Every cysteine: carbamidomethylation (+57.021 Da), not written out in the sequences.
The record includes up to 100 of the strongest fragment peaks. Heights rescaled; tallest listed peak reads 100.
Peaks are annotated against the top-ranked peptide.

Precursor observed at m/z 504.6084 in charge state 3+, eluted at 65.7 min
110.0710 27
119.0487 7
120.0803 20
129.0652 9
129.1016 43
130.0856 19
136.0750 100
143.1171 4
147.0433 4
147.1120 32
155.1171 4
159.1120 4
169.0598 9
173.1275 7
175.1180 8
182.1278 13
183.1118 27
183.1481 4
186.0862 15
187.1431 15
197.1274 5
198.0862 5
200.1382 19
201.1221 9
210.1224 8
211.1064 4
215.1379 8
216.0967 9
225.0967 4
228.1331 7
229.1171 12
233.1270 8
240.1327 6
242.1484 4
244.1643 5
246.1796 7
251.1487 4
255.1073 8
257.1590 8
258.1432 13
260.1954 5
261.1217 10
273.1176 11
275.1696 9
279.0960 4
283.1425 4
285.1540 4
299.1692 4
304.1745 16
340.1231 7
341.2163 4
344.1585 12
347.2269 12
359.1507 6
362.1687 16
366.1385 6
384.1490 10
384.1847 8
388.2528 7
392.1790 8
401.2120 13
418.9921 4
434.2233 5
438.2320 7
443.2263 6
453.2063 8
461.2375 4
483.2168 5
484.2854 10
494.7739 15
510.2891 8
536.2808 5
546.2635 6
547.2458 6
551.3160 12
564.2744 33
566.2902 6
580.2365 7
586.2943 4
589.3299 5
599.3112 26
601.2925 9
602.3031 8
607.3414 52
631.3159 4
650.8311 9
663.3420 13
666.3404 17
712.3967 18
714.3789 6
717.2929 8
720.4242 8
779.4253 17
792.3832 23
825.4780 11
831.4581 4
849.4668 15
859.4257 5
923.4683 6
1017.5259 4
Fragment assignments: 147.1120 = y1 | 246.1796 = y2 | 347.2269 = y3 | 510.2891 = y4 | 607.3414 = y5 | 304.1745 = y5 2+ | 720.4242 = y6 | 849.4668 = y7 | 401.2120 = b4 | 564.2744 = b5 | 663.3420 = b6 | 792.3832 = b7 | 129.1016 = y1-H2O | 130.0856 = y1-NH3 | 589.3299 = y5-H2O | 831.4581 = y7-H2O | 384.1847 = b4-NH3 | 546.2635 = b5-H2O | 547.2458 = b5-NH3 | 536.2808 = a5 | 255.1073 = int GSQ-H2O | 273.1176 = int GSQ | 344.1585 = int PYT-H2O | 362.1687 = int PYT | 392.1790 = int YVE | 461.2375 = int PYTV | 136.0750 = immonium Y
Proposed sequence: KGSQYVELPYTVK
Match probability: 99%
Chemical formula: C70H110N16O21
Precursor mass error: +0.1 ppm
Matched intensity: 44%
Backbone bonds with an ion: 9 of 12
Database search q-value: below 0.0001
Order not fixed by the main ion series: K1-Q4

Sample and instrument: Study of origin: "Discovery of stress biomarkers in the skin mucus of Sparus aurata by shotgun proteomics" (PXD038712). Sample from Sparus aurata. Sample details: material: skin mucus; treatment: hypoxia. Protease: trypsin. Data were collected on Q Exactive.